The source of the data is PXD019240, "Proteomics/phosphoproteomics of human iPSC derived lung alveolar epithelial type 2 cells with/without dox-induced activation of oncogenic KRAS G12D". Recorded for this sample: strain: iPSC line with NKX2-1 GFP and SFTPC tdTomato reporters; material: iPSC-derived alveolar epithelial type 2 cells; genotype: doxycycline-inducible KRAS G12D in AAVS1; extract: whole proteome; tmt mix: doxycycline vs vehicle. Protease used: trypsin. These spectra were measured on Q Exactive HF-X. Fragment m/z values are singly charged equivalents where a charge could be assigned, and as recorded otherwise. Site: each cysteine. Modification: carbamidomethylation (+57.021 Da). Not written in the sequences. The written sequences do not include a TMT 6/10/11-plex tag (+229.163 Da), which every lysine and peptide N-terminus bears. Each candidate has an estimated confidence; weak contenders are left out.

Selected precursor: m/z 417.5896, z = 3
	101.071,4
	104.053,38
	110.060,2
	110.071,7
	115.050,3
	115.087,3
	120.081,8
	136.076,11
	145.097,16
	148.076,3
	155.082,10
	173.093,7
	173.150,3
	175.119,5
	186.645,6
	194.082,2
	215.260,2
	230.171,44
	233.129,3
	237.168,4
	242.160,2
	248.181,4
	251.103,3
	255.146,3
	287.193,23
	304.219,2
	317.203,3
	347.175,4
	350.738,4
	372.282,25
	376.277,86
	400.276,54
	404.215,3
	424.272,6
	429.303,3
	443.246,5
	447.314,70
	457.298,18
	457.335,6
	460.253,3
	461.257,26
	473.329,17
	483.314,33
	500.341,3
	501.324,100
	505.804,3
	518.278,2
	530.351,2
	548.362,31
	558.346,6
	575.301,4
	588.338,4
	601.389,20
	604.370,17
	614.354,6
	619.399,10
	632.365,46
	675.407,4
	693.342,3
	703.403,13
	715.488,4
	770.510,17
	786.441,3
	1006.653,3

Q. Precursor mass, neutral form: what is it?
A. 1249.747 Da, where the mass equals 3 times (m/z − 1.00728).

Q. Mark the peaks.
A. 376.28 (y1 +K) | 447.31 (y2 +A) | 548.36 (y3 +T) | 619.40 (y4 +A) | 287.19 (b1 +G) | 400.28 (b2 +I) | 501.32 (b3 +T) | 632.37 (b4 +M) | 703.40 (b5 +A) | 429.30 (y2-H2O) | 530.35 (y3-H2O) | 601.39 (y4-H2O) | 483.31 (b3-H2O) | 614.35 (b4-H2O) | 786.44 (b6-H2O) | 372.28 (a2) | 473.33 (a3) | 604.37 (a4) | 675.41 (a5) | 145.10 (internal AT-CO) | 155.08 (internal AT-H2O) | 173.09 (internal AT) | 104.05 (immonium M) | 230.17 (whole tag)

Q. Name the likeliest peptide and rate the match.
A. GITMATAK
Estimated confidence: secure, 99%
Lower-ranked matches: none in contention

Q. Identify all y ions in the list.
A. y1, y2, y3 and y4.

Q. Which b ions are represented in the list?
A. b1, b2, b3, b4 and b5.